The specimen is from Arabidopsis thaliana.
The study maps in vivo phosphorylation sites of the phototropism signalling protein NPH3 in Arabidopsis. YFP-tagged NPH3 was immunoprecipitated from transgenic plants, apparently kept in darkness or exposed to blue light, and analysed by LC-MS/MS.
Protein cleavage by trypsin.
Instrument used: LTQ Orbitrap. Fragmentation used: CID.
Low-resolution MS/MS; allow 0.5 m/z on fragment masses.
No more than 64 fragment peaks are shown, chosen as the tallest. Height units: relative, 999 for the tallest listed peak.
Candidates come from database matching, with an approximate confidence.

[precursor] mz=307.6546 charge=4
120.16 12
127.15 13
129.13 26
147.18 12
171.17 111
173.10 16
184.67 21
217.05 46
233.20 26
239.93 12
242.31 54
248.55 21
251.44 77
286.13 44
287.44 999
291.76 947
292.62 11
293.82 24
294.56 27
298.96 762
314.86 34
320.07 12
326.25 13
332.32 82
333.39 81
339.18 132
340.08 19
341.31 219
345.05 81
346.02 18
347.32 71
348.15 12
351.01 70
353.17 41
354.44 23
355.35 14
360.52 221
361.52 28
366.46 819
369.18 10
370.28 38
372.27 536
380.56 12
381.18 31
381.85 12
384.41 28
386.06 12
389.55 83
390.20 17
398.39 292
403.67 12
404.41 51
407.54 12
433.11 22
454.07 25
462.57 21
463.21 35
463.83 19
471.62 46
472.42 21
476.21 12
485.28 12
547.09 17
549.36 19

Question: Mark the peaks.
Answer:
  129.13 y1-H2O+
  171.17 b2+
  286.13 b3+
  341.31 y5++
  372.27 y9+++
  398.39 y6++
  433.11 b4+

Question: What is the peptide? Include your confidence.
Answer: IGDM[+15.9949]NFHLHK
Est. probability: 95%
Competing matches: none in contention

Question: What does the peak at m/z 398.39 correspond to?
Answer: Ion: y6++. m/z: 398.39. Corresponds to the last 6 residues (NFHLHK), charge 2+.

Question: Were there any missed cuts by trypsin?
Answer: Count: 0.

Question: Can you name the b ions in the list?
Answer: b2, b3 and b4.

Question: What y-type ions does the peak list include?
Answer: y5, y6 and y9.